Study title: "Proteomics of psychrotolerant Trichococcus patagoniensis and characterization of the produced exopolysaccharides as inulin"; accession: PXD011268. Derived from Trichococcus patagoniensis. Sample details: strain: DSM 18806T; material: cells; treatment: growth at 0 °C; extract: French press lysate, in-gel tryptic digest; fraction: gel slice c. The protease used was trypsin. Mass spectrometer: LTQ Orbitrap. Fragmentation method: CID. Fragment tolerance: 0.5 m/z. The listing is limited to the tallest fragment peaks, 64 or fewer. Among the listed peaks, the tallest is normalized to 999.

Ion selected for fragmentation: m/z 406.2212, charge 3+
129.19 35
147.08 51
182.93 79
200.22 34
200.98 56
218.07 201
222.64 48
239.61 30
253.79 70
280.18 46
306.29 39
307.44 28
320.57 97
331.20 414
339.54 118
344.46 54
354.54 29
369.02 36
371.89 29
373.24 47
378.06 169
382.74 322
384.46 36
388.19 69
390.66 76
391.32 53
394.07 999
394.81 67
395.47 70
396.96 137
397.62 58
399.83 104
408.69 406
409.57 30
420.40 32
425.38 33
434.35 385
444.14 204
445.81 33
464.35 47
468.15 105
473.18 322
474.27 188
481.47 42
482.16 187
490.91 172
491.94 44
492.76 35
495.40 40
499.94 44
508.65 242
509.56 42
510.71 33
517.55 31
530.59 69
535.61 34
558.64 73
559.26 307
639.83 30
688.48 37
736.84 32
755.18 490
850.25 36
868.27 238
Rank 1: EAAEKEDLIAK, probability 99%
Formula: C52H89N13O20
Theoretical neutral mass: 1215.6347 Da
Backbone bonds with an ion: 7 of 10
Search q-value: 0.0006
Species: Trichococcus patagoniensis
Measured neutral mass: 1215.642 Da
Annotation:
129.19 35 unassigned
147.08 51 y1
182.93 79 unassigned
200.22 34 unassigned
200.98 56 unassigned
218.07 201 y2
222.64 48 unassigned
239.61 30 unassigned
253.79 70 unassigned
280.18 46 y5²⁺
306.29 39 unassigned
307.44 28 unassigned
320.57 97 b6-H2O²⁺
331.20 414 y3
339.54 118 y9³⁺
344.46 54 unassigned
354.54 29 unassigned
369.02 36 unassigned
371.89 29 unassigned
373.24 47 unassigned
378.06 169 b7-H2O²⁺
382.74 322 unassigned
384.46 36 unassigned
388.19 69 unassigned
390.66 76 unassigned
391.32 53 unassigned
394.07 999 unassigned
394.81 67 unassigned
395.47 70 unassigned
396.96 137 unassigned
397.62 58 unassigned
399.83 104 y7-H2O²⁺
408.69 406 y7²⁺
409.57 30 unassigned
420.40 32 unassigned
425.38 33 unassigned
434.35 385 unassigned
444.14 204 y4 or b8²⁺
445.81 33 unassigned
464.35 47 unassigned
468.15 105 unassigned
473.18 322 y8²⁺
474.27 188 unassigned
481.47 42 unassigned
482.16 187 unassigned
490.91 172 unassigned
491.94 44 unassigned
492.76 35 unassigned
495.40 40 unassigned
499.94 44 unassigned
508.65 242 y9²⁺
509.56 42 unassigned
510.71 33 unassigned
517.55 31 unassigned
530.59 69 unassigned
535.61 34 unassigned
558.64 73 unassigned
559.26 307 y5
639.83 30 unassigned
688.48 37 unassigned
736.84 32 unassigned
755.18 490 unassigned
850.25 36 unassigned
868.27 238 b8-H2O